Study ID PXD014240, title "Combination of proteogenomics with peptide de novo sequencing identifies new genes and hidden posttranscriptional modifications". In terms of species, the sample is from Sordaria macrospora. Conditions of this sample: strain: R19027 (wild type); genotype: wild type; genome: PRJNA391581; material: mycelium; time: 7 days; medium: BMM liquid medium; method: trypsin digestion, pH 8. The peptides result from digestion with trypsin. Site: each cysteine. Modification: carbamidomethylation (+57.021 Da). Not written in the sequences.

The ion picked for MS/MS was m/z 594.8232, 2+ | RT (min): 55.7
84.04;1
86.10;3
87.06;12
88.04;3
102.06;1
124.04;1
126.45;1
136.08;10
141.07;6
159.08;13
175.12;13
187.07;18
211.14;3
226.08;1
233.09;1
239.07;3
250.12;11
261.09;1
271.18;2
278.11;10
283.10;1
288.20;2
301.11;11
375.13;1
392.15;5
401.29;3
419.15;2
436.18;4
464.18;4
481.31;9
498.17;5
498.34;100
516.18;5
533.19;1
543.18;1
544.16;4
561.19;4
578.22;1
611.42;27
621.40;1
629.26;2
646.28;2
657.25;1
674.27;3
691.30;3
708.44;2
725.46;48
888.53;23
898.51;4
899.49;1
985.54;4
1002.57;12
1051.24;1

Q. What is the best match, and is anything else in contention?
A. GENYNIPLLR
Probability: 99%

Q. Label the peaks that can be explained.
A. 84.04 is immonium E-H2O | 86.10 is immonium L/I | 87.06 is immonium N | 102.06 is immonium E | 136.08 is immonium Y | 159.08 is a2 | 175.12 is y1 | 187.07 is b2 | 211.14 is int IP | 250.12 is int NY-CO | 271.18 is y2-NH3 | 278.11 is int NY | 283.10 is b3-H2O | 288.20 is y2 | 301.11 is b3 | 392.15 is int NYN | 401.29 is y3 | 436.18 is a4 | 464.18 is b4 | 481.31 is y4-NH3 | 498.34 is y4 | 561.19 is b5-NH3 | 578.22 is b5 | 611.42 is y5 | 674.27 is b6-NH3 | 691.30 is b6 | 708.44 is y6-NH3 | 725.46 is y6 | 888.53 is y7 | 985.54 is y8-NH3 | 1002.57 is y8